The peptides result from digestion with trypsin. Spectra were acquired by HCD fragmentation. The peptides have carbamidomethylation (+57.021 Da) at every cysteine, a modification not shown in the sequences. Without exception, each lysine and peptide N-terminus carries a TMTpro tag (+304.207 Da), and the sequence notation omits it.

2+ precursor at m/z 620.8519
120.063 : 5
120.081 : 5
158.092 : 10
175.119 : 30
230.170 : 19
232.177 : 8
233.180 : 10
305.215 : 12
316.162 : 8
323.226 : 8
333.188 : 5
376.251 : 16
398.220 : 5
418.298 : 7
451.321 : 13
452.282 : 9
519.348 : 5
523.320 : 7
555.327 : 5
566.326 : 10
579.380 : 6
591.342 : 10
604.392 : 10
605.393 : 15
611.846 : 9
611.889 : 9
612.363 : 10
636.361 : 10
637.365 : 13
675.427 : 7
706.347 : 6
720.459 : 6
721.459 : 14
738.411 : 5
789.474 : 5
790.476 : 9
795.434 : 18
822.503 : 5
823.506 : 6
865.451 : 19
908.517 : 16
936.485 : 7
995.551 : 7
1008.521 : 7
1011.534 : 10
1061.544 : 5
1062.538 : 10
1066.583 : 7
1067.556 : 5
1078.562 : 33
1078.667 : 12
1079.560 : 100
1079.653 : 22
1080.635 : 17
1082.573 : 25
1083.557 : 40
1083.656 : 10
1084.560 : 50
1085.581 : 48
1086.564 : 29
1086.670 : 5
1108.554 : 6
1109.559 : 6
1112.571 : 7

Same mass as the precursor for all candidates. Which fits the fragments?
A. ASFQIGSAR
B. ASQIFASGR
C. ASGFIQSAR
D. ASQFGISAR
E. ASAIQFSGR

It's D: ASQFGISAR. Matched fragment ions of the b and y series: 8 for A, 5 for B, 7 for C, 10 for D and 4 for E.

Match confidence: 99%
Ions assigned: y1 +R (175.119), y3 +SA (333.188), y8 (865.451), b1 +A (376.251), b3 +SQ (591.342), b4 +F (738.411), b5 +G (795.434), b6 +I (908.517), b7 +S (995.551), b8 +A (1066.583), y1-NH3 (158.092), y3-NH3 (316.162), precursor-H2O 2+ (611.846), imm F (120.081), cleaved tag (305.215)